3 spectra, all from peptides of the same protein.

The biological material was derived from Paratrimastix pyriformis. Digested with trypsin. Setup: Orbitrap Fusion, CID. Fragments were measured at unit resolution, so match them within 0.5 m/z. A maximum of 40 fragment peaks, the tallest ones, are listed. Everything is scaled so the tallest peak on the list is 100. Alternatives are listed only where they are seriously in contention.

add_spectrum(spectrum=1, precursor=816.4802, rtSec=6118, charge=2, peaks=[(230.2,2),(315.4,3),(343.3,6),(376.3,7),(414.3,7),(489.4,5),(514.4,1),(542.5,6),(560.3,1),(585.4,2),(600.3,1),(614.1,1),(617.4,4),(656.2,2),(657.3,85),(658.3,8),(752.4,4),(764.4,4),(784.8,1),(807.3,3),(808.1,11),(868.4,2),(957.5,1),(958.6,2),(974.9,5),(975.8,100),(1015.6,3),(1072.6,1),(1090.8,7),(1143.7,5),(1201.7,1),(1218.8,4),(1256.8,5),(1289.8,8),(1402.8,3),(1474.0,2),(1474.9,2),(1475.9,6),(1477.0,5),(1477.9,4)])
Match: [TMT6plex]-LAQDPNFQLK[TMT6plex] (prob. 0.99)
What each peak is:
* 975.8 = y6
* 657.3 = b4
* 658.3 = b4 M+1
* 1289.8 = y9
* 1090.8 = y7
* 414.3 = b2
* 376.3 = y1
* 343.3 = b1
* 542.5 = b3
* 1256.8 = b9
* 489.4 = y2
* 1143.7 = b8
* 1218.8 = y8
* 617.4 = y3
* 764.4 = y4
* 315.4 = a1
* 1015.6 = b7
* 958.6 = y6-NH3
* 868.4 = b6
* 514.4 = a3
* 1072.6 = y7-H2O
* 1201.7 = y8-NH3

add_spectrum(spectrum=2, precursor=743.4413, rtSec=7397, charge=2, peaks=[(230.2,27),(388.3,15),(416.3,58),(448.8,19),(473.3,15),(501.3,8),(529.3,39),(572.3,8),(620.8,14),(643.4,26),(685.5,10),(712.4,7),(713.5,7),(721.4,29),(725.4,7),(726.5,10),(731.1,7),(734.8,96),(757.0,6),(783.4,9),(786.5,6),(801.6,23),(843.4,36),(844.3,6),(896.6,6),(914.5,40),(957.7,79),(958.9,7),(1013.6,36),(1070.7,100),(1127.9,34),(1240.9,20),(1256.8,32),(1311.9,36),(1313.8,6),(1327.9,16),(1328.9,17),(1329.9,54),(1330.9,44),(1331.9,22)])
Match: [TMT6plex]-WLNGTLVNIAR (prob. 0.99)
What each peak is:
* 1070.7 = y10
* 734.8 = precursor-H2O²⁺
* 957.7 = y9
* 416.3 = b1
* 914.5 = b6
* 529.3 = b2
* 1013.6 = b7
* 843.4 = y8
* 1311.9 = b10
* 1127.9 = b8
* 643.4 = b3
* 801.6 = b5
* 1240.9 = b9
* 473.3 = y4
* 388.3 = a1
* 685.5 = y6
* 783.4 = b5-H2O
* 572.3 = y5
* 501.3 = a2
* 958.9 = y9 M+1
* 786.5 = y7
* 896.6 = b6-H2O
* 844.3 = y8 M+1

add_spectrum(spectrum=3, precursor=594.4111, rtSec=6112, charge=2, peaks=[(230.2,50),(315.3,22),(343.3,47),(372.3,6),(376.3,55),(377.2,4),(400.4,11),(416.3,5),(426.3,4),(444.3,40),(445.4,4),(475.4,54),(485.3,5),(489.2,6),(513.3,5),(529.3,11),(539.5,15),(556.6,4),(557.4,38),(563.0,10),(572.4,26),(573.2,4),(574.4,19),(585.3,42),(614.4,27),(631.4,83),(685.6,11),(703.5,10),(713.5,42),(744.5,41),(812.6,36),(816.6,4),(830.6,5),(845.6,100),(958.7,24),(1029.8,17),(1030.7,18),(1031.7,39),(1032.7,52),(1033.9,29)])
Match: [TMT6plex]-LTLGVVK[TMT6plex] (prob. 0.99)
What each peak is:
* 845.6 = y6
* 631.4 = y4
* 376.3 = y1
* 475.4 = y2
* 343.3 = b1
* 585.3 = precursor-H2O²⁺
* 713.5 = b5
* 744.5 = y5
* 444.3 = b2
* 557.4 = b3
* 812.6 = b6
* 614.4 = b4
* 315.3 = a1
* 574.4 = y3
* 539.5 = b3-H2O
* 685.6 = a5
* 529.3 = a3
* 416.3 = a2
* 426.3 = b2-H2O
* 377.2 = y1 M+1
* 445.4 = b2 M+1

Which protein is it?
NEDD8-activating enzyme E1 catalytic subunit (PAPYR_10570, A0ABQ8U9H5).

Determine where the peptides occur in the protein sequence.
WLNGTLVNIAR (148-158), LTLGVVK (269-275), LAQDPNFQLK (359-368).

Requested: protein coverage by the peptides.
The protein has 426 residues and they cover 28 of them (7%).